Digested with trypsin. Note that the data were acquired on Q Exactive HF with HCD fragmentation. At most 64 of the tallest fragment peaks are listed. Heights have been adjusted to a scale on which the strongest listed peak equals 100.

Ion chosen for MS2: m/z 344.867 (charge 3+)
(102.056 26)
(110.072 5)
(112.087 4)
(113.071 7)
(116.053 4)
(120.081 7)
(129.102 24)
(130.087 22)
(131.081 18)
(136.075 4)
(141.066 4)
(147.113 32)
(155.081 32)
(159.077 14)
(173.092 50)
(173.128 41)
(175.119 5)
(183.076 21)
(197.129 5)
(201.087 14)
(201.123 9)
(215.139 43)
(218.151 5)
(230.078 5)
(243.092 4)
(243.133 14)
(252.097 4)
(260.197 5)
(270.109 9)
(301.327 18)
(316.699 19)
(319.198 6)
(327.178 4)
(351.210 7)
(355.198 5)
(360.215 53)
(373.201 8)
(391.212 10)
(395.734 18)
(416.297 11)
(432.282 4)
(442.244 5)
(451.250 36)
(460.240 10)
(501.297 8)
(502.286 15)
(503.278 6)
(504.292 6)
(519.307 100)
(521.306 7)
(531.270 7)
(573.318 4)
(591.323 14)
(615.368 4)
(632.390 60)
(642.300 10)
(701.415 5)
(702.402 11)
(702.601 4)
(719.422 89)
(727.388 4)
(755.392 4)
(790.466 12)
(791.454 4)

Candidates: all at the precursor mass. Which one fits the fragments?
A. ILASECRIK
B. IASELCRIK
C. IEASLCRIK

(C)

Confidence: near certain
Ions assigned: 102.06 [immonium E]; 112.09 [immonium R-NH3]; 129.10 [y1-H2O]; 130.09 [y1-NH3]; 131.08 [internal-AS-CO]; 141.07 [internal-AS-H2O]; 147.11 [y1]; 159.08 [internal-AS]; 173.09 [internal-EA-CO]; 173.13 [internal-SL-CO]; 183.08 [internal-EA-H2O]; 201.09 [internal-EA]; 201.12 [internal-SL]; 215.14 [a2]; 243.13 [b2]; 260.20 [y2]; 316.70 [y5++]; 351.21 [y6-H2O++]; 360.22 [y6++]; 373.20 [internal-LCR]; 395.73 [y7++]; 416.30 [y3]; 451.25 [y8-H2O++]; 501.30 [y4-H2O]; 502.29 [y4-NH3]; 519.31 [y4]; 615.37 [y5-NH3]; 632.39 [y5]; 701.42 [y6-H2O]; 702.40 [y6-NH3]; 719.42 [y6]; 755.39 [b7-H2O]; 790.47 [y7]